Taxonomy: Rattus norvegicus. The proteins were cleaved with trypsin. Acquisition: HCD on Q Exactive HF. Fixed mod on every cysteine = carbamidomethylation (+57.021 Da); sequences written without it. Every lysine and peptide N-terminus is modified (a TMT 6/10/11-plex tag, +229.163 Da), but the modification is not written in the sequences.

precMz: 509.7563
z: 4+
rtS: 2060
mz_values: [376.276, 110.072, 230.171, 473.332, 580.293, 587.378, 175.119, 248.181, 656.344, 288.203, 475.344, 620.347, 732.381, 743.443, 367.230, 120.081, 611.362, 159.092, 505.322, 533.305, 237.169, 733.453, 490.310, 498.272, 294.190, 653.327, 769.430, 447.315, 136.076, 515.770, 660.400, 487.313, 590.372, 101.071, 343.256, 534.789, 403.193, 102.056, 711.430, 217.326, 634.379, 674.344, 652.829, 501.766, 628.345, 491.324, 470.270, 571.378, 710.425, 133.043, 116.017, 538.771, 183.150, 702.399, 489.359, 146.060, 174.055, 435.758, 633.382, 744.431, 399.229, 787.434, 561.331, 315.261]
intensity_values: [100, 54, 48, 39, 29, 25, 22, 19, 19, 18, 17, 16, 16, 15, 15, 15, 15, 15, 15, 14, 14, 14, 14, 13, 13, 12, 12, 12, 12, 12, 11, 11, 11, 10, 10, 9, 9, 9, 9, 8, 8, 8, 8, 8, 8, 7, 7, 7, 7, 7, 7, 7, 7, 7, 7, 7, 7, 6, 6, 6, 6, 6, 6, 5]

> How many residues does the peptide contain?
Its length is 13 residues.

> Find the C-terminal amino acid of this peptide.
It is lysine (K).

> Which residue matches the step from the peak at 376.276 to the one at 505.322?
For a gap of 129.046, the match is glutamate (E), with residue mass 129.043.

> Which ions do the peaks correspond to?
376.276: y1 +K
505.322: y2 +E
620.347: y3 +D
343.256: b1 +L
487.313: b3 +GS
634.379: b4 +F
733.453: b5 +V
435.758: b6^2 +H
515.770: b7^2 +C
580.293: b8^2 +E
315.261: a1
102.056: immonium E
110.072: immonium H
120.081: immonium F
133.043: immonium C(cam)
230.171: intact tag

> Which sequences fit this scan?
LGSFVHCEPCDEK
Confidence: confident, 99%
Other candidates: none close

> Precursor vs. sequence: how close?
Theoretical m/z 509.7550; mass error +2.6 ppm.

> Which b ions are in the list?
b1, b3, b4, b5, b6, b7 and b8.